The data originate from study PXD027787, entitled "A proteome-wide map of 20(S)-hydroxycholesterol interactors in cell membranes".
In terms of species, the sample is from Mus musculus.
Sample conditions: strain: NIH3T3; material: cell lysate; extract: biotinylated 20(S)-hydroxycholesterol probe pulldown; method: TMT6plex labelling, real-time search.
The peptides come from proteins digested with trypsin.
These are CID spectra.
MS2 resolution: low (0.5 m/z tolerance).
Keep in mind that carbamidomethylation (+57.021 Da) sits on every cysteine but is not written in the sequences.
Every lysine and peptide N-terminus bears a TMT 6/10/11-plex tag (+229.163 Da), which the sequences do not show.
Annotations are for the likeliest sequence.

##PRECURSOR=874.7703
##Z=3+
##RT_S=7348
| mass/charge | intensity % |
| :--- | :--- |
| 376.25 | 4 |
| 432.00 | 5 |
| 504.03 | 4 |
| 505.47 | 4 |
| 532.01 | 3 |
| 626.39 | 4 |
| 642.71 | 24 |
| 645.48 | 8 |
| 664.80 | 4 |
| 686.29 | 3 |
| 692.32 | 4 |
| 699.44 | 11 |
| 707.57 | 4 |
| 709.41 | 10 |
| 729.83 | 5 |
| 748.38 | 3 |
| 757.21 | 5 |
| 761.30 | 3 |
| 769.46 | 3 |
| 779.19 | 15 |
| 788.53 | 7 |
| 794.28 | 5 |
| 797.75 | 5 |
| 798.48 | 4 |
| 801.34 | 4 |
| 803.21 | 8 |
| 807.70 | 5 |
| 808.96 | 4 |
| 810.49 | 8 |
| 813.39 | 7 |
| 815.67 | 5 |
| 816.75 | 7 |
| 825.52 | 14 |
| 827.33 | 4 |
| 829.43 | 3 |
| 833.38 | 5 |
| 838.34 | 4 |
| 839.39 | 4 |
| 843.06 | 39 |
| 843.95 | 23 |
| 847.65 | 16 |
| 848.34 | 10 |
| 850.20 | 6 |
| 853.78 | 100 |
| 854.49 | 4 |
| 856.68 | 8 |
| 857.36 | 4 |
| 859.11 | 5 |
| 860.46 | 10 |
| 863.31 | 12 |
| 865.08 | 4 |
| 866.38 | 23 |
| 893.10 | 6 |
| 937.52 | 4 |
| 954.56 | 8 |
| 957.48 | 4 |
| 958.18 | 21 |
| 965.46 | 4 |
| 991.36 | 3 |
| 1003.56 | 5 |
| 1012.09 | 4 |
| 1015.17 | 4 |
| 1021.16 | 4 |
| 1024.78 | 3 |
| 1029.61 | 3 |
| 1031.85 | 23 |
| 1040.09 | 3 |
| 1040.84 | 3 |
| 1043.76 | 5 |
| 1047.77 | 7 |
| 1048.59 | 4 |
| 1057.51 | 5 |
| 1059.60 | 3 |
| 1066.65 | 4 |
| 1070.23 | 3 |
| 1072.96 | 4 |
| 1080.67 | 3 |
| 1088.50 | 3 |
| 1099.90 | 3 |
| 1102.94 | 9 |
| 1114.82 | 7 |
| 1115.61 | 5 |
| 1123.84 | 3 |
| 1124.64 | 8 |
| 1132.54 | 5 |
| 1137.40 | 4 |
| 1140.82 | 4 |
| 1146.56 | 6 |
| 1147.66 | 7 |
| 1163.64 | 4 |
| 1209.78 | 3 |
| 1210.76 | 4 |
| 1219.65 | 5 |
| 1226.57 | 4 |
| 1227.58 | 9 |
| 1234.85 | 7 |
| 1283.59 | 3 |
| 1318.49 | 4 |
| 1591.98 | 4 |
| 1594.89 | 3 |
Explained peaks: y1 +K 376.25; y4 +GM(+15.99)E 709.41; y5 +E 838.34; y6 +V 937.52; y7 +E 1066.65; y8 +C 1226.57; y11++ +VHL 788.53; b9 1146.56; b10 +H 1283.59; b10++ 642.71; b12++ +LC 779.19; b13++ +E 843.06; b15++ +VE 957.48; y17-H2O++ 1102.94
Call: LGEGQFGEVHLCEVEGM(+15.99)EK
Certainty: 99%
Chemical formula: C107[13C]8H182N26[15N]2O37S2
Calculated monoisotopic mass: 2621.2871 Da
Cleavages seen: 9 of 18
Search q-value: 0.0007
Order not fixed by the main ion series: L1-E8, G16-E18